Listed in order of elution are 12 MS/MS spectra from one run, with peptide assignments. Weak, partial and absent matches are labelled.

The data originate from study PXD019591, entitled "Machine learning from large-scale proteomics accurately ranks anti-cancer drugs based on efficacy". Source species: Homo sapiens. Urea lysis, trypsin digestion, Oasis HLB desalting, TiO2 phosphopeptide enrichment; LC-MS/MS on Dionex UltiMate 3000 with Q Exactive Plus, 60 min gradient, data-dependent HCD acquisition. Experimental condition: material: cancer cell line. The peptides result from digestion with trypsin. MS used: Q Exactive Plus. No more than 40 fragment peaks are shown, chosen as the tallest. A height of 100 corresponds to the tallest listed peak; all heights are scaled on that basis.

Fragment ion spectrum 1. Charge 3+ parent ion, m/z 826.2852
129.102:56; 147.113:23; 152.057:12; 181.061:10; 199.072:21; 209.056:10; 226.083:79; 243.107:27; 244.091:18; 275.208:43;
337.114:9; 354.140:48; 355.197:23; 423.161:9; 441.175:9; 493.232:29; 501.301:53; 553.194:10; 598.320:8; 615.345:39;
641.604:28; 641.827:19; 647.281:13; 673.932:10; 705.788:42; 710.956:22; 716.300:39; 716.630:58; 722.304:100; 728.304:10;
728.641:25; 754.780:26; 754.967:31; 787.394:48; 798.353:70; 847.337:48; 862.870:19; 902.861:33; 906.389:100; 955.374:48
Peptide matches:
1. ENQS(+79.97)EGKGS(+79.97)DSDS(+79.97)EGDNPEKK, probability 30%
2. ENQS(+79.97)EGKGSDS(+79.97)DS(+79.97)EGDNPEKK, probability 30%
3. ENQSEGKGS(+79.97)DS(+79.97)DS(+79.97)EGDNPEKK, probability 25%
Organism: Homo sapiens
Peak assignments (top candidate): {"226.083": "b2-H2O", "129.102": "y1-H2O", "501.301": "y4", "354.140": "b3-H2O", "787.394": "y7", "275.208": "y2", "615.345": "y5", "493.232": "y9-H3PO4^2", "147.113": "y1", "355.197": "int PEK", "244.091": "b2", "441.175": "b4-H3PO4", "598.320": "y5-NH3"}

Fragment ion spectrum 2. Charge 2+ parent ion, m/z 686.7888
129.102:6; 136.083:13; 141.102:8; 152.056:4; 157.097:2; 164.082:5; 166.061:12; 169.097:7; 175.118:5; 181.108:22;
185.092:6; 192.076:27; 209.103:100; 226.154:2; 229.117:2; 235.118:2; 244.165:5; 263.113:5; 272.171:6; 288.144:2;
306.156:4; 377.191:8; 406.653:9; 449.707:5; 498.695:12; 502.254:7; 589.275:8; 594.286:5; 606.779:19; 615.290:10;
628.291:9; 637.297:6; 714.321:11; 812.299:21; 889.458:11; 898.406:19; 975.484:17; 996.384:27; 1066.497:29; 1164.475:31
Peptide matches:
1. AHPAPSPGSC(+57.02)S(+79.97)PK, probability 80%
2. AHPAPSPGS(+79.97)C(+57.02)SPK, probability 10%
Organism: Homo sapiens
Peak assignments (top candidate): {"209.103": "b2", "1164.475": "y11", "1066.497": "y11-H3PO4", "996.384": "y9", "181.108": "a2", "812.299": "y7", "898.406": "y9-H3PO4", "498.695": "y9^2", "714.321": "y7-H3PO4", "406.653": "y7^2", "141.102": "int PA-CO", "377.191": "b4", "169.097": "int PA", "185.092": "int PS", "129.102": "y1-H2O", "449.707": "y9-H3PO4^2", "244.165": "y2", "306.156": "b3", "235.118": "int HP", "226.154": "y2-H2O", "288.144": "b3-H2O", "157.097": "int PS-CO"}

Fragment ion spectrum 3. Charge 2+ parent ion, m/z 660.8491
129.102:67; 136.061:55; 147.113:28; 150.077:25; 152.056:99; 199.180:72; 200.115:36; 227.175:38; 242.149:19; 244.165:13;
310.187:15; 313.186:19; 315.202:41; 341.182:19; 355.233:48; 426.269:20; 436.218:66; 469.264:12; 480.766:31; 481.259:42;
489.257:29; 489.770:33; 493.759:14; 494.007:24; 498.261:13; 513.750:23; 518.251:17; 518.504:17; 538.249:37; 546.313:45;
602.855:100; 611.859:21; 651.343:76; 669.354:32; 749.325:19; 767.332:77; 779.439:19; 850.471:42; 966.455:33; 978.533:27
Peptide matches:
1. ILQAKPTSS(+79.97)PAK, probability 70%
2. ILQAKPTS(+79.97)SPAK, probability 20%
3. ILQAKPT(+79.97)SSPAK, probability 5%
Organism: Homo sapiens
Peak assignments (top candidate): {"767.332": "y7", "199.180": "a2", "129.102": "y1-H2O", "355.233": "b3", "315.202": "y3", "227.175": "b2", "966.455": "y9", "669.354": "y7-H3PO4", "147.113": "y1", "611.859": "precursor-H3PO4^2", "426.269": "b4", "313.186": "int LQA", "749.325": "y7-H2O"}

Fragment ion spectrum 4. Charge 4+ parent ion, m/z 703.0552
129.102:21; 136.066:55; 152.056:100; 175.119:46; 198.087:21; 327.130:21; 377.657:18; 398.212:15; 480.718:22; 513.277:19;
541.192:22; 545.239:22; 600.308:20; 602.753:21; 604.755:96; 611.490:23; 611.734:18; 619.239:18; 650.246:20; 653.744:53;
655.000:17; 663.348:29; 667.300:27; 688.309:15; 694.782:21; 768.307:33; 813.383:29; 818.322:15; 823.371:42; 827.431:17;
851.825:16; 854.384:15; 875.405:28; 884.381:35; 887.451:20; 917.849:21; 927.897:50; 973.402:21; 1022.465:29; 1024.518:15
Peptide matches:
1. RATS(+79.97)PSSSVSGDFDDGHHSVSTPGPSR isolated at M+2, probability 65%
2. RAT(+79.97)SPSSSVSGDFDDGHHSVSTPGPSR isolated at M+2, probability 10%
3. RATSPSS(+79.97)SVSGDFDDGHHSVSTPGPSR isolated at M+2, probability 10%
Peak assignments (top candidate): {"927.897": "y18^2", "175.119": "y1", "884.381": "y17^2", "887.451": "y9", "513.277": "y5", "1024.518": "y10", "398.212": "b4-H3PO4"}

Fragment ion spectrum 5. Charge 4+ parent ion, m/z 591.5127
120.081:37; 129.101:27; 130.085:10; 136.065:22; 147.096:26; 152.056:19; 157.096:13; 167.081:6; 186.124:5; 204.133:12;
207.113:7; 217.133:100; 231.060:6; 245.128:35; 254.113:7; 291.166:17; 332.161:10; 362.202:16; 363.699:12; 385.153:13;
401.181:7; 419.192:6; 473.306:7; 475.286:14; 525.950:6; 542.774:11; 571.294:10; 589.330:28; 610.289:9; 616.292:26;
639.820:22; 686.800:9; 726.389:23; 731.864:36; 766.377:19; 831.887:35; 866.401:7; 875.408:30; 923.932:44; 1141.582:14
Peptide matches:
1. PFSSPSMS(+79.97)PSHGMNIHNLASGK, probability 98%
Intensity explained: 76%
Organism: Homo sapiens
Peak assignments: {"217.133": "a2", "923.932": "y18-H3PO4^2", "120.081": "immonium F", "731.864": "y14^2", "831.887": "y16-H3PO4^2", "245.128": "b2", "875.408": "y17-H3PO4^2", "589.330": "y6", "129.101": "y1-H2O", "726.389": "y7", "639.820": "y12^2", "766.377": "y15-H3PO4^2", "291.166": "y3", "362.202": "y4", "475.286": "y5", "1141.582": "y11", "363.699": "y7^2", "204.133": "y2", "542.774": "y10^2", "332.161": "b3", "130.085": "y1-NH3", "571.294": "y11^2", "401.181": "b4-H2O", "419.192": "b4", "186.124": "y2-H2O"}

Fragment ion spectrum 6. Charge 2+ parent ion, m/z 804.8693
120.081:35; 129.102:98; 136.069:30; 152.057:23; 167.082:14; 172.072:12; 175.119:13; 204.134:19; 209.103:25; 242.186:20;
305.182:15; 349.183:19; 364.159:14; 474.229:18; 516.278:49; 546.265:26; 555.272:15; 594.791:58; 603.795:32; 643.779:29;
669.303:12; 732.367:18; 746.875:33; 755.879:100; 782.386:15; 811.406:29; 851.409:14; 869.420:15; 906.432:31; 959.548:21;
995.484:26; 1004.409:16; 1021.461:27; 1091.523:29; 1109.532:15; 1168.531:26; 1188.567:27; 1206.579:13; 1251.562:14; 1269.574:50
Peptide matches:
1. KLTFDSSFS(+79.97)PNTGK, probability 95%
Intensity explained: 55%
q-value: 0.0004
Organism: Homo sapiens
Peak assignments: {"755.879": "precursor-H3PO4^2", "129.102": "y1-H2O", "1269.574": "y12-H3PO4", "516.278": "y5", "120.081": "immonium F", "603.795": "b11-H3PO4^2", "906.432": "y9-H3PO4", "643.779": "b11-H2O^2", "1021.461": "y10-H3PO4", "1168.531": "y11-H3PO4", "995.484": "b9-H3PO4", "242.186": "b2", "204.134": "y2", "732.367": "y7-H3PO4", "1004.409": "y9", "305.182": "y3", "1206.579": "b11-H3PO4"}

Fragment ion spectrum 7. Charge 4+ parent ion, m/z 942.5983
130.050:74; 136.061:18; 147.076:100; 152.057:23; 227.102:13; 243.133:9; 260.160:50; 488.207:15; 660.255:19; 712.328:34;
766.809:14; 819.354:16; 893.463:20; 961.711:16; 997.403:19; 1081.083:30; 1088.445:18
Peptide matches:
1. TRDDGDEEGLLTHS(+79.97)EEELEHS(+79.97)QDT(+79.97)DADDGALQ, probability 30%
2. TRDDGDEEGLLT(+79.97)HSEEELEHS(+79.97)QDT(+79.97)DADDGALQ, probability 15%
3. TRDDGDEEGLLT(+79.97)HS(+79.97)EEELEHS(+79.97)QDTDADDGALQ, probability 10%
Peak assignments (top candidate): {"147.076": "y1", "130.050": "y1-NH3", "260.160": "y2", "660.255": "b6", "1088.445": "b10", "819.354": "b15-H3PO4^2", "488.207": "b4", "243.133": "y2-NH3"}

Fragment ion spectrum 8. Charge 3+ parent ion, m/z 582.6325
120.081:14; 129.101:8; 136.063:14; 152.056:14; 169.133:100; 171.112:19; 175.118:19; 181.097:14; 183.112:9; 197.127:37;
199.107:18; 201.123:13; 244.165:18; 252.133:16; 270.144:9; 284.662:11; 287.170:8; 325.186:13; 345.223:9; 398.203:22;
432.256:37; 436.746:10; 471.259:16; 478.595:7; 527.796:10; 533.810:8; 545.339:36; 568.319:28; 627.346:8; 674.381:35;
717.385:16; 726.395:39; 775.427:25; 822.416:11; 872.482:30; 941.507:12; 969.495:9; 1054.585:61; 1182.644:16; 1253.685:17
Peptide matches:
1. PVPTAQLS(+79.97)PTEISAVR, probability 99%
Intensity explained: 78%
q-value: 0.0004
Organism: Homo sapiens
Peak assignments: {"169.133": "a2", "1054.585": "y10-H3PO4", "726.395": "y14-H3PO4^2", "432.256": "y4", "197.127": "b2", "545.339": "y5", "674.381": "y6", "872.482": "y8", "775.427": "y7", "398.203": "int PTAQ", "175.118": "y1", "171.112": "int AV", "199.107": "int PT", "1253.685": "y12-H3PO4", "1182.644": "y11-H3PO4", "252.133": "int PTA-H2O", "471.259": "y9-H3PO4^2", "181.097": "int PT-H2O", "201.123": "int IS", "941.507": "y9-H3PO4", "436.746": "y8^2", "527.796": "y10-H3PO4^2", "345.223": "y3", "183.112": "int IS-H2O", "270.144": "int PTA", "627.346": "y12-H3PO4^2"}

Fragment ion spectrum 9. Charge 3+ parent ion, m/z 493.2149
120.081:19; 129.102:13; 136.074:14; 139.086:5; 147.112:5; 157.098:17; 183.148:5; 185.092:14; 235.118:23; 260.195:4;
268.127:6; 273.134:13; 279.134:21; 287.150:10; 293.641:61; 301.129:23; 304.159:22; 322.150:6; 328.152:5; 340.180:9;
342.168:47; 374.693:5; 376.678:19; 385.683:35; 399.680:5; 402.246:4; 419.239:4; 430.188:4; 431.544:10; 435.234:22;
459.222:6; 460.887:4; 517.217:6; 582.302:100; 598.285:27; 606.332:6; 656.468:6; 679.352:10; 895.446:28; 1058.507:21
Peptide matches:
1. SPHYFS(+79.97)PFRPY, probability 99%
Intensity explained: 57%
Organism: Homo sapiens
Peak assignments: {"582.302": "y4", "895.446": "y7-H3PO4", "598.285": "y9-H3PO4^2", "235.118": "int PH", "301.129": "int HY", "435.234": "y3", "1058.507": "y8-H3PO4", "279.134": "y2", "120.081": "immonium F", "157.098": "a2", "185.092": "b2", "136.074": "immonium Y", "273.134": "int HY-CO", "679.352": "y5", "340.180": "y5^2", "322.150": "b3", "374.693": "y6-H3PO4^2", "399.680": "b7-H3PO4^2"}

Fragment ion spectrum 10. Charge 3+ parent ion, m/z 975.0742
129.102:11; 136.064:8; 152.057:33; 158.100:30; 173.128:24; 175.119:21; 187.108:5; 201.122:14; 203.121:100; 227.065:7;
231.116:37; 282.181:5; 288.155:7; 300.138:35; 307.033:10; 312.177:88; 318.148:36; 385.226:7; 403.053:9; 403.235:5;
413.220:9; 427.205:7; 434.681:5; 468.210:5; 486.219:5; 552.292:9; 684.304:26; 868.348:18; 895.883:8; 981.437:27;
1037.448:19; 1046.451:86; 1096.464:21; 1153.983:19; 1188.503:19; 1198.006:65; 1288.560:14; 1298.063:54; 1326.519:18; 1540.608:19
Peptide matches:
1. MVSISSEPFGHLVDDDDIS(+79.97)DQEDHR, probability 99%
Intensity explained: 78%
Organism: Homo sapiens
Peak assignments: {"203.121": "a2", "312.177": "y2", "1046.451": "y18-H3PO4^2", "1198.006": "y21-H3PO4^2", "1298.063": "y23-H3PO4^2", "231.116": "b2", "318.148": "b3", "300.138": "b3-H2O", "981.437": "y8-H3PO4", "684.304": "y5", "173.128": "int SI-CO", "175.119": "y1", "1096.464": "y9-H3PO4", "1540.608": "y13-H3PO4", "1326.519": "y11-H3PO4", "868.348": "y7-H3PO4", "201.122": "int SI", "413.220": "b4-H2O", "552.292": "int PFGHL", "895.883": "y15-H3PO4^2", "288.155": "int SIS", "427.205": "y3", "434.681": "y7-H3PO4^2", "187.108": "int VS"}

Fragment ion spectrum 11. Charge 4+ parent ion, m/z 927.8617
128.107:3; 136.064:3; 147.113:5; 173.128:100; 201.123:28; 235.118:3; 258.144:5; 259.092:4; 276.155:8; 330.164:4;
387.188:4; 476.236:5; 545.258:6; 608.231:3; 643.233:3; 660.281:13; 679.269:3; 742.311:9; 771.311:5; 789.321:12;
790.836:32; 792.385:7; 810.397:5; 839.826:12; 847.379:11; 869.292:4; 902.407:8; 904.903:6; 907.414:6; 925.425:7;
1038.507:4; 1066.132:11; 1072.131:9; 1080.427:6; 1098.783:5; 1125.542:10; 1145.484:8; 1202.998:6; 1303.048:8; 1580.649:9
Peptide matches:
1. SLEETLHTVDLS(+79.97)S(+79.97)DDDLPHDEEALEDS(+79.97)AEEK, probability 85%
Intensity explained: 76%
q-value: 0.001
Organism: Homo sapiens
Peak assignments: {"173.128": "a2", "790.836": "y14-H3PO4^2", "201.123": "b2", "660.281": "y6-H3PO4", "839.826": "y14^2", "789.321": "y7-H3PO4", "847.379": "y15-H3PO4^2", "1125.542": "b10", "742.311": "y13-H3PO4^2", "902.407": "y8-H3PO4", "276.155": "y2", "792.385": "b7-H2O", "545.258": "y5-H3PO4", "258.144": "y2-H2O", "810.397": "b7", "476.236": "y4", "147.113": "y1", "869.292": "y7-H2O", "387.188": "y3-H2O", "259.092": "int EE", "330.164": "b3", "679.269": "int PHDEEA", "643.233": "y5", "235.118": "int PH", "608.231": "int PHDEE"}

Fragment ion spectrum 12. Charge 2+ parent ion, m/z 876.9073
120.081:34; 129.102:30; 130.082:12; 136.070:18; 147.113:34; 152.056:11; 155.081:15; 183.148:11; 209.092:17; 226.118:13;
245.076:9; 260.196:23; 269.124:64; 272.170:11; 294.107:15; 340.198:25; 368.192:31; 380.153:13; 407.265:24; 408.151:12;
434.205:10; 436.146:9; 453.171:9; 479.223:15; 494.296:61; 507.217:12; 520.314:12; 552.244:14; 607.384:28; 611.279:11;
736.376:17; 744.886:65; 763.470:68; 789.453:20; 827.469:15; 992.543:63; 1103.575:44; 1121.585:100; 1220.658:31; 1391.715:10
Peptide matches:
1. LS(+79.97)TAVYSNDDLFISK, probability 45%
2. LST(+79.97)AVYSNDDLFISK, probability 30%
3. MIFSS(+79.97)PAC(+57.02)LTASFLK, probability 10%
Peak assignments (top candidate): {"494.296": "y4", "120.081": "immonium F", "147.113": "y1", "129.102": "y1-H2O", "607.384": "y5", "552.244": "b5", "453.171": "b4"}